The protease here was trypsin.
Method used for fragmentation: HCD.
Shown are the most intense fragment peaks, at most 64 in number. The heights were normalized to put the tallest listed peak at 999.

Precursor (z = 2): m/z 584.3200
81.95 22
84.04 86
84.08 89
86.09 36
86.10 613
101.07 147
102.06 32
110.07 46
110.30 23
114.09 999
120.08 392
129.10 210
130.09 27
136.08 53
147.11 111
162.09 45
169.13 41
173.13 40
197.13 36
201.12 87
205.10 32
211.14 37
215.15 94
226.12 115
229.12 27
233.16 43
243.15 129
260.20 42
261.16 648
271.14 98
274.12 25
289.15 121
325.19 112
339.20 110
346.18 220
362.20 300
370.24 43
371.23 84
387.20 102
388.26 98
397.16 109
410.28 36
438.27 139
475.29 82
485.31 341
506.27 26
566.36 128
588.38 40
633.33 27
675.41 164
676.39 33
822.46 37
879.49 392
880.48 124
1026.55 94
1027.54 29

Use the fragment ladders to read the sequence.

Precursor m/z 584.3200 at 2+ works out to 1166.625 Da neutral mass.

y ladder, starting at 19.018 for water plus a proton, read from the C-terminus:
y1 147.11: +128.09 = K
y2 261.16: +114.05 = N
y3 362.20: +101.04 = T
y4 475.29: +113.09 = L/I
y5 588.38: +113.09 = L/I
y6 675.41: +87.03 = S
y7 822.46: +147.05 = F
y8 879.49: +57.03 = G
y9 1026.55: +147.06 = F
Interval from the last y ion to the full peptide (MH+): 141.08 = V with the terminal +42.01

b-ion ladder, read starting at the N-terminus, from a single proton (1.007):
b2 289.15: +288.14 = a gap that may be C(+57.02) + K (this step gives no order)
b3 346.18: +57.03 = G

For the matched peptide, (ac)-VFGFSLITNK, the calculated mass is 1166.634 Da. The steps do not tell L from I, so the letters chosen there are not shown by the ladders.

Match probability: 0.99
Peaks accounted for:
84.08 immonium K-NH3
86.10 immonium L/I
114.09 a1
120.08 immonium F
129.10 y1-H2O
130.09 y1-NH3
147.11 y1
173.13 internal SL-CO
201.12 internal SL
205.10 internal FG
261.16 y2
271.14 b2-H2O
289.15 b2
346.18 b3
362.20 y3
475.29 y4
588.38 y5
675.41 y6
822.46 y7
879.49 y8
1026.55 y9